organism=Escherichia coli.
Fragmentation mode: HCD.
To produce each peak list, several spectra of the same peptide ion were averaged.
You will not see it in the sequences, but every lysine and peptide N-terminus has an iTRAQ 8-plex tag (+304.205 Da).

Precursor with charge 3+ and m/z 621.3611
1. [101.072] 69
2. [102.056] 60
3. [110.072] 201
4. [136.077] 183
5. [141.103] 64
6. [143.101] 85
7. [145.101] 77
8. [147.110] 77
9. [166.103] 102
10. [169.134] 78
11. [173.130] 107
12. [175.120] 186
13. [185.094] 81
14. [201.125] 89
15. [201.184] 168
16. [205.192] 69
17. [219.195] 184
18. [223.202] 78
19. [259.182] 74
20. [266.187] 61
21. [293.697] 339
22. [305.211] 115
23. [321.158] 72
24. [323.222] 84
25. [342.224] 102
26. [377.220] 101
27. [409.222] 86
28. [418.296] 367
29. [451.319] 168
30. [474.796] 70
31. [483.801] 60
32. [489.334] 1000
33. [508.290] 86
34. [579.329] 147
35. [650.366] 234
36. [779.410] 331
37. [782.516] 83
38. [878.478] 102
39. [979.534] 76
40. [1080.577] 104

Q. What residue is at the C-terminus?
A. Arginine, symbol R.

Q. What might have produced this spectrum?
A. LAPPVTTVEAAVAYR
Conf.: confident, 99%

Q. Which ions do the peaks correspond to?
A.
b2+ 489.33
b1+ 418.30
y7+ 779.41
y6+ 650.37
y1+ 175.12
imm Y 136.08
y5+ 579.33
cleaved tag 305.21
int(VT-CO) 173.13
y10+ 1080.58
y8+ 878.48
int(VT) 201.13
y4+ 508.29
y3+ 409.22
b5+ 782.52
y9+ 979.53
y2-NH3+ 321.16
imm E 102.06

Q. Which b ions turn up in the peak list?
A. b1, b2 and b5.